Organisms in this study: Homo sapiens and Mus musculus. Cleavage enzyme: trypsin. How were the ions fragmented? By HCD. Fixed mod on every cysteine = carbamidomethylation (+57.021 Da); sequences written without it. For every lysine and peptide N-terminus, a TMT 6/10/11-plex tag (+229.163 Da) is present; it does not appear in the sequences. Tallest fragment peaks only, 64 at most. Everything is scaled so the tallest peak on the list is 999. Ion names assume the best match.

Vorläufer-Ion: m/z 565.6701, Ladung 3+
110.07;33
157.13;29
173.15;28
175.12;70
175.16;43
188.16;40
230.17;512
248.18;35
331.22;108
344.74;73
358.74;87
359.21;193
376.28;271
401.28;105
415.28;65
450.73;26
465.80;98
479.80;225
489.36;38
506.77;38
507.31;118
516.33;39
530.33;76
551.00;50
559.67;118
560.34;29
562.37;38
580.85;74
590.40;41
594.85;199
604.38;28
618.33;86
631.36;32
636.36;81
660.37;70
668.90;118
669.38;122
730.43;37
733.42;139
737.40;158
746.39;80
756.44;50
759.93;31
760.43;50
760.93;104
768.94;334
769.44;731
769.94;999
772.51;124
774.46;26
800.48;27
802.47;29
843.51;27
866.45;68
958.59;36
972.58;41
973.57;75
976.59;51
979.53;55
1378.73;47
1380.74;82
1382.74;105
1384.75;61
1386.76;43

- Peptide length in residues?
  Peptide length = 8 residues.

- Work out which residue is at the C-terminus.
  That is lysine (K).

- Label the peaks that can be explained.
  y1 +K = 376.28, y2 +M = 507.31, y3 +E = 636.36, y4 +T = 737.40, y5 +E = 866.45, y6 +L = 979.53, y7^2 +K = 668.90, b1 +E = 359.21, b2^2 +K = 358.74, b3^2 +L = 415.28, b4 +E = 958.59, b4^2 = 479.80, b5^2 +T = 530.33, b6^2 +E = 594.85, b7^2 +M = 660.37, a1 = 331.22, precursor-H2O^3 = 559.67, cleaved tag = 230.17

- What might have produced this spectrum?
  EKLETEMK
Conf.: almost certain, 99%
Further peaks fit a co-eluting peptide: TTAQVLIR/2 at m/z 565.86, with y1 = 175.12, y3 = 401.28, b4 = 631.36, b5 = 730.43, b6 = 843.51